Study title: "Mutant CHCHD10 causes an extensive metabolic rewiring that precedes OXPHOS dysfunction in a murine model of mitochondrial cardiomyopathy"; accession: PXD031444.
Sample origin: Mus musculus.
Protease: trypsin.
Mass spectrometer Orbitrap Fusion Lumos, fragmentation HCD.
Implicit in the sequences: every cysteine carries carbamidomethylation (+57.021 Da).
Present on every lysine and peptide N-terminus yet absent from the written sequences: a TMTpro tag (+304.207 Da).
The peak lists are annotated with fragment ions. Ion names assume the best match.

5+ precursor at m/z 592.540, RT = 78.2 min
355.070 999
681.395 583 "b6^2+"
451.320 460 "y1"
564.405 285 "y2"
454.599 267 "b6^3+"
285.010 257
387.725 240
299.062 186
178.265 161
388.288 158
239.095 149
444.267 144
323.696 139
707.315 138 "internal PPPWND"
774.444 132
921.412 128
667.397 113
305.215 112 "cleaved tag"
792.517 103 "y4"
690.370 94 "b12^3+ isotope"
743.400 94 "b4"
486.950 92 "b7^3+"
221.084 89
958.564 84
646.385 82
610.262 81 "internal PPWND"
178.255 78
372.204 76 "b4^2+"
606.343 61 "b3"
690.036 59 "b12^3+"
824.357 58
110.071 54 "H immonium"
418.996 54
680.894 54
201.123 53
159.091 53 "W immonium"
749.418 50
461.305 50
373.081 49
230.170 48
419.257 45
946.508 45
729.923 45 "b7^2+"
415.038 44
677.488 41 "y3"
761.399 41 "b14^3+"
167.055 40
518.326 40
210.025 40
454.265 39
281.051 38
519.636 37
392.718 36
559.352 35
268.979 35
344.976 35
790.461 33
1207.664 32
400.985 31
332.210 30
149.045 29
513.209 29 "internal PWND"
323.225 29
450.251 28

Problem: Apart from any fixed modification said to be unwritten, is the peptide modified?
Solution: Nope.

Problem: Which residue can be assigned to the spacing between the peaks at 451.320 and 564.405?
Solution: The distance between the peaks is 113.085, which fits the residue mass of leucine or isoleucine (L/I), 113.084.

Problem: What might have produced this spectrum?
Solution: ETAHWKPPPWNDVDILK, probability 0.99

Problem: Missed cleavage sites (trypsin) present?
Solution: It has none.

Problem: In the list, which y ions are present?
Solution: y1, y2, y3 and y4.

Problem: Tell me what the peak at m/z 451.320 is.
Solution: The annotation at m/z 451.320 is y1, which stands for the last residue (K), charge 1+.

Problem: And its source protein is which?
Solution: NADH dehydrogenase [ubiquinone] iron-sulfur protein 2, mitochondrial (Ndufs2, Q91WD5), residues 57 to 73.